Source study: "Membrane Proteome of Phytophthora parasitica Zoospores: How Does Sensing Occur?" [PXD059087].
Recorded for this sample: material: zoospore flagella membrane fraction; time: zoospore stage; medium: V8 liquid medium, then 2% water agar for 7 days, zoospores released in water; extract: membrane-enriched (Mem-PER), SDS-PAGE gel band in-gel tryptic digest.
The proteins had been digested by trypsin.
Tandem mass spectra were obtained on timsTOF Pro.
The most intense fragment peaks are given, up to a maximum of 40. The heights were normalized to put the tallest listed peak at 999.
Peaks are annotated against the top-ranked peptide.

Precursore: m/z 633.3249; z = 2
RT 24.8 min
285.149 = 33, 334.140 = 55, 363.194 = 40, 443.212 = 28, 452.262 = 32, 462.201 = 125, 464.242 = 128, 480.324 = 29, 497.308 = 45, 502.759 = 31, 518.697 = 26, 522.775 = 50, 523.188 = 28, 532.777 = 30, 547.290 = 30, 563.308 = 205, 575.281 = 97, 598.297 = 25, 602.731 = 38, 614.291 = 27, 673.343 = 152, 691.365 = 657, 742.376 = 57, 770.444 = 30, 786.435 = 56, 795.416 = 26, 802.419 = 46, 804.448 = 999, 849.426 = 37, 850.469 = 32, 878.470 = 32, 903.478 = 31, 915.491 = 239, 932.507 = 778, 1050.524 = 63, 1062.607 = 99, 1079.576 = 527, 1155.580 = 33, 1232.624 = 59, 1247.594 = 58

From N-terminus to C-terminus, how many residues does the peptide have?
Its length is 11 residues.

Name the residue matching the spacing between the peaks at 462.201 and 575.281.
The gap equals 113.080 and corresponds to leucine or isoleucine (L/I), which has a residue mass of 113.084.

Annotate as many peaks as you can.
{"334.140": "b3", "363.194": "y3", "462.201": "b4", "464.242": "y4", "547.290": "a5", "563.308": "y5", "575.281": "b5", "673.343": "y6-18", "691.365": "y6", "786.435": "y7-18", "802.419": "b7", "804.448": "y7", "915.491": "y8-17", "932.507": "y8", "1079.576": "y9"}

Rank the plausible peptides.
DAFQLQVTSEK [99%]

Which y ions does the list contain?
y3, y4, y5, y6, y7, y8 and y9.

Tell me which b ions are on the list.
b3, b4, b5 and b7.

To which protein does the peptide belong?
Dynein light chain (AM587_10013901, W2H936), residues 33 to 43.

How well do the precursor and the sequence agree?
Error +4.2 ppm vs. calculated m/z 633.3222.